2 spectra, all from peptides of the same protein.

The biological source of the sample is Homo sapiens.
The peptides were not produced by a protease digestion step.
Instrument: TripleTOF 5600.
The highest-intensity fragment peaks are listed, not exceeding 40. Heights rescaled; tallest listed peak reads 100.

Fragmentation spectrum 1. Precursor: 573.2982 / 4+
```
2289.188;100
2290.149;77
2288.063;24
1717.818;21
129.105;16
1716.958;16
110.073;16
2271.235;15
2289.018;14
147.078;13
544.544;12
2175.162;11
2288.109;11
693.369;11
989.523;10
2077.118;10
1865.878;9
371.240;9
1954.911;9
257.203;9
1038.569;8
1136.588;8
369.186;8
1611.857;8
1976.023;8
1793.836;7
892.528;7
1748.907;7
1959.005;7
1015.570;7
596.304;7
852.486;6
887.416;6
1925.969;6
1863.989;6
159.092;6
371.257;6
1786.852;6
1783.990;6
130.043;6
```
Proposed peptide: DPTLDHHWHLWKKTYGKQ [99%]
Assignments: y1 = 147.078; y5 = 596.304; y7 = 852.486; y8 = 1038.569; y12 = 1611.857; y13 = 1748.907; y14 = 1863.989; y16^3+ = 693.369; y17 = 2175.162; y17^4+ = 544.544; b15 = 1959.005; precursor = 2290.149; immonium H = 110.073; immonium W = 159.092

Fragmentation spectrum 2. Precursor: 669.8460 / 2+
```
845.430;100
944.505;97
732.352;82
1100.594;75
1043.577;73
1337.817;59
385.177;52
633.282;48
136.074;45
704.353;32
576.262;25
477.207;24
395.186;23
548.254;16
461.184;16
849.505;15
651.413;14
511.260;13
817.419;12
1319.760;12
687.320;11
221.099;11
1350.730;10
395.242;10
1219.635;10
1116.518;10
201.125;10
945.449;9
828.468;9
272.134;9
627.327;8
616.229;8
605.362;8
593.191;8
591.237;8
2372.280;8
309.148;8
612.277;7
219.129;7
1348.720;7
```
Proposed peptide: (-17.03)-QNVNHGVLVVGYG [99%]
Assignments: b5 = 576.262; b6 = 633.282; b7 = 732.352; b8 = 845.430; b9 = 944.505; b10 = 1043.577; b11 = 1100.594; y2-H2O = 221.099; a7 = 704.353; immonium Y = 136.074

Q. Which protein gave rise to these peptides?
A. Cathepsin S (CTSS, P25774).

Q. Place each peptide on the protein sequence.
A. DPTLDHHWHLWKKTYGKQ (21-38), QNVNHGVLVVGYG (274-286).

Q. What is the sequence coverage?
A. They cover 31 of 331 residues (9%).